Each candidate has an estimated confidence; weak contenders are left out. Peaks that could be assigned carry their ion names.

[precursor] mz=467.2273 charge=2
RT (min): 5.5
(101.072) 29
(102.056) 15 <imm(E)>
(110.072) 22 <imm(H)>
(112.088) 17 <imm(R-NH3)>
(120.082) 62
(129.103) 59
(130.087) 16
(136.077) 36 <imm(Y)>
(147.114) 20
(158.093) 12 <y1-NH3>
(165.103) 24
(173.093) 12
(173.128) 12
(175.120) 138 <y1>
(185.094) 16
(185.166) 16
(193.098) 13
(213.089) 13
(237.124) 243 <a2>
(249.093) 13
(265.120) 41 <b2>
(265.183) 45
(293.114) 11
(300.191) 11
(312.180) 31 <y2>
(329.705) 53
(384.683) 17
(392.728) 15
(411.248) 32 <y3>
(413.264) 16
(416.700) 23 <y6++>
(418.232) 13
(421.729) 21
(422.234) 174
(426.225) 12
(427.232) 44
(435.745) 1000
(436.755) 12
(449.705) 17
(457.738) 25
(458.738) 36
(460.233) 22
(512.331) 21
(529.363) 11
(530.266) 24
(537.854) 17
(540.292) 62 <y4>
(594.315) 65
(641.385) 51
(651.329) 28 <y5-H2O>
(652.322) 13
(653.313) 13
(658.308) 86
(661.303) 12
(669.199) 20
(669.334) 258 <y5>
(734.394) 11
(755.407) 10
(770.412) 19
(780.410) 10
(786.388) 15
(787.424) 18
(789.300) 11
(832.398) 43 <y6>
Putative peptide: TYEEVHR (confidence 99%)
PTMs: none
Precursor error: +5.2 ppm
Bond coverage: 6 of 6
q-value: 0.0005
Source protein: AMP-dependent synthetase/ligase (DEACI_2845, A0A8S0WGT2)
Protein positions: 10-16
Neutral mass: 932.440 Da
Cleavage: one end was not made by the enzyme
Residues the ladder does not order: none

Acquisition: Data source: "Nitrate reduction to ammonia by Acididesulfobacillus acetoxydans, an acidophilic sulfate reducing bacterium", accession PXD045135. Organism of origin: Acididesulfobacillus acetoxydans. Sample details: strain: DSM 29876; material: cells; medium: anoxic basal medium with glycerol and yeast extract; time: mid-exponential phase; treatment: sulfate as electron acceptor (20 mM sulfate). enzyme=trypsin. The instrument was Orbitrap Exploris 480, and the fragmentation method was HCD.